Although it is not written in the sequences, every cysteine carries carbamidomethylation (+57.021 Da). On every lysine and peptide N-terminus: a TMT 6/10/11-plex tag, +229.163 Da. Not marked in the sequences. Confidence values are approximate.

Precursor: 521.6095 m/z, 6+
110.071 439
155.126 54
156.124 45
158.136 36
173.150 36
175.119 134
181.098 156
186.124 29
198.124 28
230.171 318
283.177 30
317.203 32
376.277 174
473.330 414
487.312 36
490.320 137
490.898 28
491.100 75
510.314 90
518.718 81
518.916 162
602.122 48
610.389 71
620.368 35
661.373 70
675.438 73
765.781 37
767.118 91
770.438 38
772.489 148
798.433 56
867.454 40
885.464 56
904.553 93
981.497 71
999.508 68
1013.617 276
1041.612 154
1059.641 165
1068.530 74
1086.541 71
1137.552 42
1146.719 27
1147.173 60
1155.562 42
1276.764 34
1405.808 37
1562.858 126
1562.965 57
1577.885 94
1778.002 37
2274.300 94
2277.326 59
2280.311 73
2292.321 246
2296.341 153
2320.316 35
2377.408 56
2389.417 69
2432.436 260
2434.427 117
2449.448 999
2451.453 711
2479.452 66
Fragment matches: 376.277 y1 +K | 473.330 y2 +P | 610.389 y3 +H | 1577.885 y9 | 1778.002 y11 +SL | 317.203 b1 +S | 487.312 b3 +LG | 661.373 b5 +SS | 798.433 b6 +H | 885.464 b7 +S | 999.508 b8 +N | 1086.541 b9 +S | 867.454 b7-H2O | 981.497 b8-H2O | 1068.530 b9-H2O | 1155.562 b10-H2O | 770.438 a6 | 110.071 imm. H | 230.171 intact tag
Proposed peptide: SLGSSHSNSSSSSLTEKDQHHPK
Probability: 0.99
Chemical formula: C122[13C]12H217N36[15N]3O46; Theoretical neutral mass: 3123.6154 Da; Share of listed intensity explained: 28%; Bonds covered: 12 of 22; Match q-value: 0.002; Observed mass: 3123.613 Da; Order taken from the database: L2-G3, S13-L14, T15-H20

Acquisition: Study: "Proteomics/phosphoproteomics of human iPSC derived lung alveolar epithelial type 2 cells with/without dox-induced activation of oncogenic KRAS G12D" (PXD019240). The biological source of the sample is Homo sapiens. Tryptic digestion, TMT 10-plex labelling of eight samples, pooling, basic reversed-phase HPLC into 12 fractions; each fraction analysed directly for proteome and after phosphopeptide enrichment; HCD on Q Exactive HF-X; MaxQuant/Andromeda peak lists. Experimental condition: strain: iPSC line with NKX2-1 GFP and SFTPC tdTomato reporters; material: iPSC-derived alveolar epithelial type 2 cells; genotype: doxycycline-inducible KRAS G12D in AAVS1; extract: whole proteome; tmt mix: doxycycline vs vehicle. Peptides were generated by digestion with trypsin. Spectra from Q Exactive HF-X. Peaks come from MaxQuant's processed lists, in which most multiply charged fragments are given as 1+.